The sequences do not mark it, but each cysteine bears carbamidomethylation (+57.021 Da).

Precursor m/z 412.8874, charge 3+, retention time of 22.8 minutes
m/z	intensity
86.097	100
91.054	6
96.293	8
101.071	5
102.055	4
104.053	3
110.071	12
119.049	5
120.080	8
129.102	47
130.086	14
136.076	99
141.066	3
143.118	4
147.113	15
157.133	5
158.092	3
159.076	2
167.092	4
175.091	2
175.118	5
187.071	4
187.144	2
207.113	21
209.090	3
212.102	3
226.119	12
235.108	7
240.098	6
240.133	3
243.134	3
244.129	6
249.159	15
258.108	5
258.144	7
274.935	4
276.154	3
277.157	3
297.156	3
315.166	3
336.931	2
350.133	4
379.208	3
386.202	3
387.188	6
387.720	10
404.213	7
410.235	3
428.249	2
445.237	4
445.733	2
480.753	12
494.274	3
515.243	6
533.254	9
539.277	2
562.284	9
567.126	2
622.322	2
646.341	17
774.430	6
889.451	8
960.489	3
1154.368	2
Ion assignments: 147.113 = y1 +K, 276.154 = y2 +E, 404.213 = y3 +Q, 533.254 = y4 +E, 646.341 = y5 +L, 774.430 = y6 +K, 387.720 = y6^2, 889.451 = y7 +D, 445.237 = y7^2, 297.156 = y7^3, 960.489 = y8 +A, 480.753 = y8^2, 562.284 = y9^2 +Y, 277.157 = b2 +IY, 129.102 = y1-H2O, 130.086 = y1-NH3, 258.144 = y2-H2O, 386.202 = y3-H2O, 387.188 = y3-NH3, 515.243 = y4-H2O, 315.166 = y5-NH3^2, 379.208 = y6-NH3^2, 249.159 = a2, 159.076 = int AD-CO, 187.071 = int AD, 207.113 = int YA-CO, 235.108 = int YA, 240.098 = int EQ-H2O, 243.134 = int LE, 244.129 = int DK, 258.108 = int EQ, 350.133 = int YAD, 428.249 = int ADKL, 86.097 = imm(L/I), 101.071 = imm(Q), 102.055 = imm(E), 136.076 = imm(Y)
Possible identities:
  IYADKLEQEK | near certain
Mods: none | Error: +0.5 ppm | Explained intensity: 81% | Cleavages seen: 9 of 9 | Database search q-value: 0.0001 | Order not fixed by the main ion series: none

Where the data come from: The sample was taken from Escherichia coli. Protease for the digest: trypsin. Mass spectrometer: Q Exactive. Fragmentation method: HCD.